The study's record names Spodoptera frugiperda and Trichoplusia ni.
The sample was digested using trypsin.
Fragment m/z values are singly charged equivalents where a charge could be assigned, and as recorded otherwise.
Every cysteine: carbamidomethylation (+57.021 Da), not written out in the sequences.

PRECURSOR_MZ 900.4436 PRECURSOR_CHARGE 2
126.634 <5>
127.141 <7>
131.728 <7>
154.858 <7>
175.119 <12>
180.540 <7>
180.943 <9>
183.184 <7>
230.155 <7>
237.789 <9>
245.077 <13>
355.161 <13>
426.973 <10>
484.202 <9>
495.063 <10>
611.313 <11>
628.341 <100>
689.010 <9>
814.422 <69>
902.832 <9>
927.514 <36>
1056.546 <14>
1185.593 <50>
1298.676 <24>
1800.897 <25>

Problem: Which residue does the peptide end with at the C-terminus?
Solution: R, arginine.

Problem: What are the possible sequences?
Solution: EDVGTLEEIWPGAEVR
Estimated probability: 99%

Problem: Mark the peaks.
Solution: 175.119 y1, 245.077 b2, 355.161 int. PGAE, 484.202 b5-H2O, 611.313 y6-NH3, 628.341 y6, 814.422 y7, 1056.546 y9, 1185.593 y10, 1298.676 y11